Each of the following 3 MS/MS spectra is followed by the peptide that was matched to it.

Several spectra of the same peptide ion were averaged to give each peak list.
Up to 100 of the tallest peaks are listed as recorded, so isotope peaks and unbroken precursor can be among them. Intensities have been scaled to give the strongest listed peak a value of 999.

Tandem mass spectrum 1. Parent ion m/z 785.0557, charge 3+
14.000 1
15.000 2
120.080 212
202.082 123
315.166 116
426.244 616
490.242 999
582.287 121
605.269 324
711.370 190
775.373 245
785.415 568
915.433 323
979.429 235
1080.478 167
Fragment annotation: y4+ 490.242 | y4-CH4SO+ 426.244 | y5+ 605.269 | y9-CH4SO+ 915.433 | y7+ 775.373 | y9+ 979.429 | Imm-F 120.080 | y7-CH4SO+ 711.370 | y10+ 1080.478 | b2+ 202.082 | b6-NH3+ 582.287 | b3+ 315.166
Call: NSLGNLFSVEVLTGM(+15.99)GIDPAM(+15.99)R
How sure: 0.90
Molecular formula: C100H165N27O34S2; Calculated monoisotopic mass: 2352.1454 Da; Protein: Ribosomal RNA small subunit methyltransferase A (rsmA, P06992)

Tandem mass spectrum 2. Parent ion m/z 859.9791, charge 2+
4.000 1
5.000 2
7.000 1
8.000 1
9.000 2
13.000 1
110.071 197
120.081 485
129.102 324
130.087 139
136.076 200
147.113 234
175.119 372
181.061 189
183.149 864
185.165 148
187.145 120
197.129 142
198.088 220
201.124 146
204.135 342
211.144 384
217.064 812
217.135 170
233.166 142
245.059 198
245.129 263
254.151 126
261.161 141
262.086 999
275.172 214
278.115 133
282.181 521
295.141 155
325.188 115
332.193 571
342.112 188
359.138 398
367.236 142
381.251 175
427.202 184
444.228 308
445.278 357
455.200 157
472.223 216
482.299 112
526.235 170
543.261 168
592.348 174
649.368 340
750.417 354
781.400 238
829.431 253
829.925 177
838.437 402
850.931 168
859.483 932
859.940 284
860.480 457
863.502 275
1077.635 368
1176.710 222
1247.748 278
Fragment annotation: b2+ 262.086 | internal PI-CO 183.149 | y4+ 332.193 | internal PIA 282.181 | Imm-F 120.081 | b3+ 359.138 | internal PI 211.144 | y11+ 1077.635 | y5+ 445.278 | y8+ 750.417 | y2+ 204.135 | y7+ 649.368 | y1-H2O+ 129.102 | a4+ 444.228 | y13+ 1247.748 | y9+ 863.502 | y1+ 147.113 | y12+ 1176.710 | b2-CH4SO+ 198.088 | b4+ 472.223 | y3+ 275.172 | b2-NH3+ 245.059 | b3-NH3+ 342.112 | internal PIAV 381.251 | y6+ 592.348 | b5-NH3+ 526.235 | b5+ 543.261 | b4-NH3+ 455.200 | b3-CH4SO+ 295.141 | internal VT 201.124 | internal FL-CO 233.166 | internal FL 261.161 | y1-NH3+ 130.087 | internal NPI 325.188 | internal PIAVT 482.299
Call: M(+15.99)NPIAVTLLTGFLGAGK
How sure: 0.99
Molecular formula: C78H131N19O22S; Calculated monoisotopic mass: 1717.9437 Da; Protein: Zinc chaperone YjiA (yjiA, P24203)

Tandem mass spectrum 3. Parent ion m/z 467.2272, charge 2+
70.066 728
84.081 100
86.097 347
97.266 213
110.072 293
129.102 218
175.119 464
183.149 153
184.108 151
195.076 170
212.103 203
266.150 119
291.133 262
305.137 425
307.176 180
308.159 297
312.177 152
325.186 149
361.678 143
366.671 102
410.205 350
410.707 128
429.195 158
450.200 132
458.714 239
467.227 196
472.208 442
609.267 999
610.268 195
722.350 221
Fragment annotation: y4+ 609.267 | Imm-P 70.066 | y1+ 175.119 | y3+ 472.208 | y4++ 305.137 | y6++ 410.205 | Imm-L/I 86.097 | b3-NH3+ 308.159 | Imm-H 110.072 | precursor-NH3++ 458.714 | y5+ 722.350 | b2+ 212.103 | precursor++ 467.227 | y4+ isotope 610.268 | b3-H2O+ 307.176 | b2-NH3+ 195.076 | y2+ 312.177 | a2+ 184.108 | b3+ 325.186 | y5++ 361.678 | y6++ isotope 410.707
Call: NPLHC(+57.02)HR
How sure: 0.99
Molecular formula: C38H60N16O10S; Calculated monoisotopic mass: 932.4399 Da; Protein: Bifunctional aspartokinase/homoserine dehydrogenase 2 (metL, P00562)

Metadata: Sample organism: Escherichia coli. The experiment used HCD for fragmentation.